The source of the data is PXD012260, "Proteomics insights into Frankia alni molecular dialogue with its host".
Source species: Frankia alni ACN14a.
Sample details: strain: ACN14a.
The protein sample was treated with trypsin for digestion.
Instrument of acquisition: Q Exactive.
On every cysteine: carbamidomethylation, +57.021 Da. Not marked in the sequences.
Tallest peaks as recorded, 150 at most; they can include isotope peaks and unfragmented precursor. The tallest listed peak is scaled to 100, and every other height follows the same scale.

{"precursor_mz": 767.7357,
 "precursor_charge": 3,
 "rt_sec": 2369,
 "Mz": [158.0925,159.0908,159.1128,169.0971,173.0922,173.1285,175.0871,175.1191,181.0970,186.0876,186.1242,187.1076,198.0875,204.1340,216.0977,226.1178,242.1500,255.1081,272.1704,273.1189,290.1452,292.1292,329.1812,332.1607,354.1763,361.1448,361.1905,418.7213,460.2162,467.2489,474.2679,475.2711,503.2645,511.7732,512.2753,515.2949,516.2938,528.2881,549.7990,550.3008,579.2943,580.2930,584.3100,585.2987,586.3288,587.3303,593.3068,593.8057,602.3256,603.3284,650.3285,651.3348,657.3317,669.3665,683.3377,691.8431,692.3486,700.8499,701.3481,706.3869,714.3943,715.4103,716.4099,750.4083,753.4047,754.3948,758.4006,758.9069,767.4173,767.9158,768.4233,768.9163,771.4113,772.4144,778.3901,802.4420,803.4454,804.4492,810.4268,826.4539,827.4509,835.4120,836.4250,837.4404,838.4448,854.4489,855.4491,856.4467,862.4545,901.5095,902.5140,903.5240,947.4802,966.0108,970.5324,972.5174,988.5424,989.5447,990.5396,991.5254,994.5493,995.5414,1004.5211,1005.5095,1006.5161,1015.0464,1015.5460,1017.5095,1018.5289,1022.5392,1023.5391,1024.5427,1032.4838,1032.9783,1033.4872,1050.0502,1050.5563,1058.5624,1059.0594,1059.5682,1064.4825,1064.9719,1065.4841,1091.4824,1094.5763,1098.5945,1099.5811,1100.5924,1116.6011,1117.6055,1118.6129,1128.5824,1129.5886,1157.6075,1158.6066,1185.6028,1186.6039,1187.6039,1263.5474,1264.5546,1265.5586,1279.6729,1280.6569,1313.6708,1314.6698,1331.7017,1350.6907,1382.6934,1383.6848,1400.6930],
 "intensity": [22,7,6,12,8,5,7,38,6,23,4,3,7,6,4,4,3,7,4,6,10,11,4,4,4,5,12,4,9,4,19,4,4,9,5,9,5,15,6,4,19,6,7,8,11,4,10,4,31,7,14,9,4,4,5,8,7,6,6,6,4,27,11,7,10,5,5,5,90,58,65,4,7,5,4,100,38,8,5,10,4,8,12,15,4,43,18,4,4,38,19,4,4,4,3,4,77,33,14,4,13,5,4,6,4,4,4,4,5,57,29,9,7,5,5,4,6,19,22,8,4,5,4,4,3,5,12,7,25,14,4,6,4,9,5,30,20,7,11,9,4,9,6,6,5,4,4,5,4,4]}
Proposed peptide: NASVRPQTPAYQSVSLQIADR
Confidence: 99%
Mods: none | Mass error: -0.9 ppm | Bonds covered: 17 of 20 | From protein: Sugar ABC transporter (Sugar-binding lipoprotein) (Maltodextrin-binding protein) (FRAAL3765, Q0RJA4) | Position in protein: 333-353 | Species: Frankia alni | Order taken from the database: N1-A2, V4-R5, P6-Q7
Peak assignments:
175.1191 y1+
290.1452 y2+
181.0970 y3++
474.2679 y4+
602.3256 y5+
715.4103 y6+
802.4420 y7+
901.5095 y8+
988.5424 y9+
1116.6011 y10+
1279.6729 y11+
1350.6907 y12+
1015.0464 y18++
1058.5624 y19++
186.0876 b2+
273.1189 b3+
528.2881 b5+
753.4047 b7+
854.4489 b8+
1022.5392 b10+
511.7732 b10++
1185.6028 b11+
593.3068 b11++
1313.6708 b12+
657.3317 b12++
1400.6930 b13+
700.8499 b13++
584.3100 y5-H2O+
585.2987 y5-NH3+
970.5324 y9-H2O+
1098.5945 y10-H2O+
1099.5811 y10-NH3+
549.7990 y10-H2O++
1050.0502 y19-NH3++
255.1081 b3-H2O+
354.1763 b4-H2O+
418.7213 b8-H2O++
467.2489 b9-H2O++
1004.5211 b10-H2O+
1005.5095 b10-NH3+
503.2645 b10-NH3++
1382.6934 b13-H2O+
691.8431 b13-H2O++
158.0925 a2+
826.4539 a8+
994.5493 a10+
1157.6075 a11+
159.1128 int SV-CO
169.0971 int PA
187.1076 int SV
198.0875 int QS-H2O
216.0977 int QS
226.1178 int PQ
242.1500 int LQ
292.1292 int YQ
329.1812 int SLQ
332.1607 int PAY
460.2162 int PAYQ
475.2711 y4+ iso1
512.2753 b10++ iso1
550.3008 y10-H2O++ iso1
593.8057 b11++ iso1
603.3284 y5+ iso1
692.3486 b13-H2O++ iso1
701.3481 b13++ iso1
716.4099 y6+ iso1
803.4454 y7+ iso1
804.4492 y7+ iso2
827.4509 a8+ iso1
855.4491 b8+ iso1
856.4467 b8+ iso2
902.5140 y8+ iso1
903.5240 y8+ iso2
989.5447 y9+ iso1
990.5396 y9+ iso2
1006.5161 b10-NH3+ iso1
1015.5460 y18++ iso1
1023.5391 b10+ iso1
1024.5427 b10+ iso2
1050.5563 y19-NH3++ iso1
1059.0594 y19++ iso1
1059.5682 y19++ iso2
1100.5924 y10-NH3+ iso1
1117.6055 y10+ iso1
1118.6129 y10+ iso2
1158.6066 a11+ iso1
1186.6039 b11+ iso1
1187.6039 b11+ iso2
1314.6698 b12+ iso1
1383.6848 b13-H2O+ iso1